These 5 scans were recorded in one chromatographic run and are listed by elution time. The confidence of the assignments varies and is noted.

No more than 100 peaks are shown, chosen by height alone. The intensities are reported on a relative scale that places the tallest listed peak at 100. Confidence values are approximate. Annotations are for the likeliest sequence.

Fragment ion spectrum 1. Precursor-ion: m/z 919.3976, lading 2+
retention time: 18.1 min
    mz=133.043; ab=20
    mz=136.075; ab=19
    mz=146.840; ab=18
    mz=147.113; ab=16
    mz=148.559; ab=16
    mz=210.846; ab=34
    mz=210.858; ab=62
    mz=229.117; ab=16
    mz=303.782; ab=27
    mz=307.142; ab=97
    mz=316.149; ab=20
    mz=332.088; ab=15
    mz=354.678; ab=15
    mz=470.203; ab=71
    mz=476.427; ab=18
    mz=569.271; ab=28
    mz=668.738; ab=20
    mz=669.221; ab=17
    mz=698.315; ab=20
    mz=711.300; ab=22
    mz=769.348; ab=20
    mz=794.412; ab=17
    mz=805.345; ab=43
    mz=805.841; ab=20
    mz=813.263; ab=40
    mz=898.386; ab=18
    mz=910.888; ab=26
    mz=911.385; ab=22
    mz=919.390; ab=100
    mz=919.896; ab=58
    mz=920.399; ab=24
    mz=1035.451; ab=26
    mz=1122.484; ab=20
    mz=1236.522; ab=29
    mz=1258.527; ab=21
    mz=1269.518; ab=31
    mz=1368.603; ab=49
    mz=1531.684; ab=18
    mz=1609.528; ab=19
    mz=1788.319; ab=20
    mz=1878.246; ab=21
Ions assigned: 133.043 imm. C(cam); 136.075 imm. Y; 147.113 y1; 229.117 b2; 307.142 y2; 316.149 b3; 470.203 y3; 569.271 y4; 698.315 b7-H2O; 711.300 y12++; 769.348 y6; 805.345 y14++; 805.841 y14++ M+1; 898.386 y7; 910.888 precursor-NH3++; 911.385 precursor-NH3++ M+1; 1035.451 y8; 1122.484 y9; 1236.522 y10; 1269.518 b12; 1368.603 b13
Proposed sequence: LDSTNANSHEGE[Methyl]VYC[Carbamidomethyl]K 80%; LDSTNANSHE[Methyl]GEVYC[Carbamidomethyl]K 5%; something else 15%
The site of the modification is ambiguous.

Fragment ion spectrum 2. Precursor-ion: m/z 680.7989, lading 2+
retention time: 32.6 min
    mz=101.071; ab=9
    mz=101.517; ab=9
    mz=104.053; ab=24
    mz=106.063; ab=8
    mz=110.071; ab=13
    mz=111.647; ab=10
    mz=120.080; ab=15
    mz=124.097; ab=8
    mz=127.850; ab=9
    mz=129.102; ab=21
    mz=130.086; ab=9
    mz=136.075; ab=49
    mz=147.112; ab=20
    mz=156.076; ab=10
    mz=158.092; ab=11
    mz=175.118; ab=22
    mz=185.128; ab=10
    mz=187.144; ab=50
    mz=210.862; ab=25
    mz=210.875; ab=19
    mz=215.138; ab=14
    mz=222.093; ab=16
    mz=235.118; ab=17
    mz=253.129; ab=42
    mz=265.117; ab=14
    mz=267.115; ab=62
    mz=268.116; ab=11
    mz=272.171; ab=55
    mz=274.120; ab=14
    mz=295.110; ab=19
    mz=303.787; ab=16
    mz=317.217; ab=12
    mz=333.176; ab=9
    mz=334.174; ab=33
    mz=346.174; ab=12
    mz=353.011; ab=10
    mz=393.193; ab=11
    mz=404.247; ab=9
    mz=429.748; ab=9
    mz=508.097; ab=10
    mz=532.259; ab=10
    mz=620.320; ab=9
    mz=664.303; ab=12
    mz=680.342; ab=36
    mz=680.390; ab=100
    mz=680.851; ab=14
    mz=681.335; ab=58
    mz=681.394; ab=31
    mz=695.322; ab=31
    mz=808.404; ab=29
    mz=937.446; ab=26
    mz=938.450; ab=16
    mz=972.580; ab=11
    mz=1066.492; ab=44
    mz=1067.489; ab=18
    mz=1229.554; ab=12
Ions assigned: 104.053 imm. M; 110.071 imm. H; 136.075 imm. Y; 158.092 y1-NH3; 175.118 y1; 267.115 a2; 268.116 a2 M+1; 295.110 b2; 532.259 y3; 695.322 y4; 808.404 y5; 937.446 y6; 938.450 y6 M+1; 1066.492 y7; 1067.489 y7 M+1; 1229.554 y8
Proposed sequence: MYEELYYH[Carbamidomethyl]R 75%; something else 25%

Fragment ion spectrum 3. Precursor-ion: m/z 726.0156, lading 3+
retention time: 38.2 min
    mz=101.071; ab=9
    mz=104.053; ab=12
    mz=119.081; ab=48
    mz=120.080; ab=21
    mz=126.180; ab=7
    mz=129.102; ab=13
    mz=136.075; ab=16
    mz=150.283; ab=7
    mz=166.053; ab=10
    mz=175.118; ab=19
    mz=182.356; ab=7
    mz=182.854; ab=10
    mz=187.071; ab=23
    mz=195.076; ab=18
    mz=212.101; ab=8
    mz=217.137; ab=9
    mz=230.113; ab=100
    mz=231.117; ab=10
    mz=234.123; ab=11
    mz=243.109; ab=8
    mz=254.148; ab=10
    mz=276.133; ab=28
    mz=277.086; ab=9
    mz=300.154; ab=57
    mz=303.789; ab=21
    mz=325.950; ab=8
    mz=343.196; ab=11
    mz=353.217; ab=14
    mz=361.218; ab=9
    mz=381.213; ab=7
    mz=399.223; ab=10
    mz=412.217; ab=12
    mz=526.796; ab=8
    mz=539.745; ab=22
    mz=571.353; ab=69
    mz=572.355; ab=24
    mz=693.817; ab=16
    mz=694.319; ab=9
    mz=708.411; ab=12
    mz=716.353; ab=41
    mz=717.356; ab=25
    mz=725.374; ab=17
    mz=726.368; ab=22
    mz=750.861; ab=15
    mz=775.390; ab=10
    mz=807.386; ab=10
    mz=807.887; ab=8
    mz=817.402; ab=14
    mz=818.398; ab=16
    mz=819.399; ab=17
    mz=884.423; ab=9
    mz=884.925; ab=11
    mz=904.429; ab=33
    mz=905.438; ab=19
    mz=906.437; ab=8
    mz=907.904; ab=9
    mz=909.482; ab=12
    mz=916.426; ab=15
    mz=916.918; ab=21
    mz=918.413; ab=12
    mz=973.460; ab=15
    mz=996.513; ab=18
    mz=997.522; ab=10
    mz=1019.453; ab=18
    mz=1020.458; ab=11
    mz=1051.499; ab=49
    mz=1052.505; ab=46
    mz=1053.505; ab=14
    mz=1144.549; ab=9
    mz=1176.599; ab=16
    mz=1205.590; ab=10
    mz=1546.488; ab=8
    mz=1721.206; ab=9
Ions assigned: 101.071 imm. Q; 104.053 imm. M; 175.118 y1; 212.101 b2-H2O; 230.113 b2; 231.117 b2 M+1; 343.196 b3; 361.218 y3; 412.217 b4-H2O; 571.353 y5; 572.355 y5 M+1; 693.817 y12++; 694.319 y12++ M+1; 708.411 y6; 775.390 y14-CH4SO++; 807.386 y14++; 807.887 y14++ M+1; 884.423 y16-CH4SO++; 884.925 y16-CH4SO++ M+1; 907.904 y16-NH3++; 909.482 y8; 916.426 y16++; 996.513 y9; 997.522 y9 M+1
Proposed sequence: TQLSMNLDQM[Oxidation]SNSHPISVR selected as M+2 98%
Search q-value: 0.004

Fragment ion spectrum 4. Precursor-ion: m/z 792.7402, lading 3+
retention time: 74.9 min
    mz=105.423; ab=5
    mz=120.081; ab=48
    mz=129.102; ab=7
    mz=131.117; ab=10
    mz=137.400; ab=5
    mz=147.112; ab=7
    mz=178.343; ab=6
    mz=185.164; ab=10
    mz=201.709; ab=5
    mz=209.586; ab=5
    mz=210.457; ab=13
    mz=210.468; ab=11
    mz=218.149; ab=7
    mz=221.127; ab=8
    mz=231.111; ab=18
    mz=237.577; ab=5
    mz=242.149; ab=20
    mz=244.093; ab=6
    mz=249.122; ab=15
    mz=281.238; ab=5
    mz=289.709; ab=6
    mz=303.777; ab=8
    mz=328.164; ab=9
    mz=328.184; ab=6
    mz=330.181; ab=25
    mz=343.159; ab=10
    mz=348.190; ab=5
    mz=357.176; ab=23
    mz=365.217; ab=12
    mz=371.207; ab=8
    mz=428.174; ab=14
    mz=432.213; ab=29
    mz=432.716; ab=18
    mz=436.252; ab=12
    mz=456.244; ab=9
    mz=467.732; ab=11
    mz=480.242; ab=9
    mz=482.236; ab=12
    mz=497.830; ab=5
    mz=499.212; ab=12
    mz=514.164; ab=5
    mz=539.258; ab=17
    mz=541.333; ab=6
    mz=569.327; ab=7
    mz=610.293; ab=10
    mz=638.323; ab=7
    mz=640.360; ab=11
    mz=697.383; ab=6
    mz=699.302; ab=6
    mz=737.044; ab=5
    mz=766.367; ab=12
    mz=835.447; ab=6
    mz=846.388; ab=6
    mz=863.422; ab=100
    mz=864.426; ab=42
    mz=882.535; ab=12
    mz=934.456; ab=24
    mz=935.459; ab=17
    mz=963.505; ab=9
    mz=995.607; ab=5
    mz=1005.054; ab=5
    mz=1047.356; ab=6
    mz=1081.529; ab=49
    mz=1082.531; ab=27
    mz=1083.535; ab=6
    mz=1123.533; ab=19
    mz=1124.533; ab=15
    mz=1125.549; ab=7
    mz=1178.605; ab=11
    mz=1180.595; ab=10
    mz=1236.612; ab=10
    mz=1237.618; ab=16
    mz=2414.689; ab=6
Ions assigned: 120.081 imm. F; 129.102 y1-H2O; 147.112 y1; 218.149 y2; 221.127 FT-CO internal; 231.111 FT-H2O internal; 242.149 b2; 244.093 QD internal; 249.122 FT internal; 328.184 DVL internal; 343.159 QDV internal; 348.190 y3-NH3; 357.176 b3; 365.217 y3; 428.174 PTNN[Deamidated] internal; 432.213 y8++; 432.716 y8++ M+1; 436.252 y4; 456.244 b4; 467.732 y9++; 499.212 PTNN[Deamidated]A internal; 541.333 a5; 569.327 b5; 640.360 b6; 697.383 b7; 766.367 y7; 846.388 y8-NH3; 863.422 y8; 864.426 y8 M+1; 934.456 y9; 935.459 y9 M+1; 1081.529 y10; 1082.531 y10 M+1; 1083.535 y10 M+2; 1178.605 b12-H2O; 1180.595 y11
Proposed sequence: LQDVLAGPGPFTVFAPTNN[Deamidated]AFAK 60%; LQDVLAGPGPFTVFAPTN[Deamidated]NAFAK 35%
The site of the modification is ambiguous.

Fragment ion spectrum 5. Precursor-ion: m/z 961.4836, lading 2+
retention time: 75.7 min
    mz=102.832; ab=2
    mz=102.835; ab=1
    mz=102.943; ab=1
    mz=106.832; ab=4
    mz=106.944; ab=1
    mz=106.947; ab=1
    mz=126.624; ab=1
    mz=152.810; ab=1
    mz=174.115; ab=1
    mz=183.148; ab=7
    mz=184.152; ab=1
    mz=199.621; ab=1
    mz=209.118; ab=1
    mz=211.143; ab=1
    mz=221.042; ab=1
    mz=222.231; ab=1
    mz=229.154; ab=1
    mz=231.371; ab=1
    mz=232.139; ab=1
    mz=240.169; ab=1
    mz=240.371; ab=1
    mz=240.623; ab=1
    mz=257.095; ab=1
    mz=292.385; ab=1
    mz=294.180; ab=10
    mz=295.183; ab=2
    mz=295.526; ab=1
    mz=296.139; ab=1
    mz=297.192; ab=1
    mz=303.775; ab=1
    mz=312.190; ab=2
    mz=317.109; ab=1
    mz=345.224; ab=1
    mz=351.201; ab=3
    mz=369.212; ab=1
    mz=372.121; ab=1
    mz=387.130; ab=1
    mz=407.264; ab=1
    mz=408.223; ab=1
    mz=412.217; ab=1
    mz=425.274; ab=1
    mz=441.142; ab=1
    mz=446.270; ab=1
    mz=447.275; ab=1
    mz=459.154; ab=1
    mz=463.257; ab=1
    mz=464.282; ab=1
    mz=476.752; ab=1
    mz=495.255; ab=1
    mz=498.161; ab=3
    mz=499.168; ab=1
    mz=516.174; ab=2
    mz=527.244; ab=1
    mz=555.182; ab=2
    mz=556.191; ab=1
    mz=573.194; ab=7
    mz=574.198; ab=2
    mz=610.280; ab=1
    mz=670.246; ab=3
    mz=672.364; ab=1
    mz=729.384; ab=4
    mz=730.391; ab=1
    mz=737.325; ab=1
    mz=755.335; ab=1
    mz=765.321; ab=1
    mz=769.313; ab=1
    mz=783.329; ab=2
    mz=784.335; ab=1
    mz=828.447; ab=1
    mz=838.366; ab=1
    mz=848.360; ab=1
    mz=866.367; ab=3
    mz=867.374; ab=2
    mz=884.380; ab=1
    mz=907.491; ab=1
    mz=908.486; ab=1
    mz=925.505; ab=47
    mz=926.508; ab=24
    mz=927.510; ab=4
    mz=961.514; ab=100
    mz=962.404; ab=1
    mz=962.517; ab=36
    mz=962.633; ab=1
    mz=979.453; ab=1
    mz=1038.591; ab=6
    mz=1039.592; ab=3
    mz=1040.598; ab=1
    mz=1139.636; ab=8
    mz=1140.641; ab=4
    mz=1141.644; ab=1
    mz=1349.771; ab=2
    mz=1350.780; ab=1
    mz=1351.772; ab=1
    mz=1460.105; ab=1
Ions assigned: 183.148 PI-CO internal; 184.152 PI-CO internal M+1; 211.143 PI internal; 232.139 y2; 257.095 b2; 294.180 PIT-H2O internal; 295.183 PIT-H2O internal M+1; 312.190 PIT internal; 317.109 DSGG internal; 345.224 y3; 351.201 PVGP internal; 369.212 GPIT internal; 372.121 b3; 425.274 PITI internal; 441.142 b4-H2O; 446.270 y4; 447.275 y4 M+1; 459.154 b4; 463.257 y9++; 498.161 b5-H2O; 499.168 b5-H2O M+1; 516.174 b5; 555.182 b6-H2O; 573.194 b6; 574.198 b6 M+1; 670.246 b7; 672.364 y6; 729.384 y7; 730.391 y7 M+1; 755.335 a8; 765.321 b8-H2O; 783.329 b8; 784.335 b8 M+1; 828.447 y8; 866.367 b9-H2O; 867.374 b9-H2O M+1; 884.380 b9; 907.491 y9-H2O; 908.486 y9-NH3; 925.505 y9; 926.508 y9 M+1; 927.510 y9 M+2; 979.453 b10-H2O; 1038.591 y10; 1039.592 y10 M+1; 1040.598 y10 M+2; 1139.636 y11; 1140.641 y11 M+1; 1141.644 y11 M+2; 1349.771 y13; 1350.780 y13 M+1; 1351.772 y13 M+2
Proposed sequence: C[Pyro-carbamidomethyl]IDSGGPITIPVGPETLGR 75%; something else 25%

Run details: organism=Actinia fragacea. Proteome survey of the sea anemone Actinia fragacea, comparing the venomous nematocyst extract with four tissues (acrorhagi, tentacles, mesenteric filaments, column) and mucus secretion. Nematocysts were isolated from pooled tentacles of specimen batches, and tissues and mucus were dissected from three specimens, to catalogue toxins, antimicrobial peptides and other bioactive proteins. The proteins underwent trypsin digestion. Fragmentation: HCD; instrument: Q Exactive HF.